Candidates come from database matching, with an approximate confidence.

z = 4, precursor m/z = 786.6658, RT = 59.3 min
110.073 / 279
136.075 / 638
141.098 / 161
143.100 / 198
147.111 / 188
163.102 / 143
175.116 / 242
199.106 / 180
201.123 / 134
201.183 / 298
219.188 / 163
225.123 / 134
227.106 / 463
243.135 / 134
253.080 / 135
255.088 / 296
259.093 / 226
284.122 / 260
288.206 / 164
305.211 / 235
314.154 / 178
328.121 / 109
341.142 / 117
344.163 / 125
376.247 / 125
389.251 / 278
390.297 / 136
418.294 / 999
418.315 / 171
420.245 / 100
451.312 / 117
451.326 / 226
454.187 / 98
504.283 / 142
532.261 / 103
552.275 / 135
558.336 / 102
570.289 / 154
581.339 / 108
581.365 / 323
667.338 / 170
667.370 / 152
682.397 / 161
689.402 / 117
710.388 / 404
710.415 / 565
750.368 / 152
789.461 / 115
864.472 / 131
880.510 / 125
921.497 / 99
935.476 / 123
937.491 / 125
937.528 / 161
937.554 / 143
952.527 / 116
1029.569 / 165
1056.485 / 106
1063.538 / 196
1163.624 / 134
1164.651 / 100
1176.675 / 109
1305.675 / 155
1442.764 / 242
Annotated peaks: 175.116 = y1 +R | 288.206 = y2 +I | 389.251 = y3 +T | 504.283 = y4 +D | 667.338 = y5 +Y | 1056.485 = y8 +ELM(ox) | 418.294 = b1 +(itraq8)-I | 581.365 = b2 +Y | 710.415 = b3 +E | 880.510 = b5 +LG | 937.528 = b6 +G | 1163.624 = b8 +PE | 952.527 = b14^2+ | 1063.538 = y9-CH4SO | 1305.675 = y11-CH4SO | 390.297 = a1 | 682.397 = a3 | 284.122 = GPE internal | 110.073 = imm(H) | 136.075 = imm(Y) | 305.211 = whole tag
Potential peptides:
1. (itraq8)-IYELGGPEIFTIHELAELM(ox)YDTIR, 0.99
Molecular formula: C137[13C]7H223N32[15N]O43S; Intensity explained: 44%; Bonds covered: 13 of 23; Protein: NAD-dependent epimerase/dehydratase domain-containing protein (Ahy_B02g058827, A0A445AFH3); Species: Arachis hypogaea; Precursor neutral mass: 3142.634 Da

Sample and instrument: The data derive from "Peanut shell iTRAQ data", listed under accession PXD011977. The sample derives from Arachis hypogaea. Experimental condition: run type: fraction series; material: shell; extract: high-pH reversed-phase peptide fraction; itraq channels: mixed treatment conditions. The protease here was trypsin. These spectra were measured on TripleTOF 5600.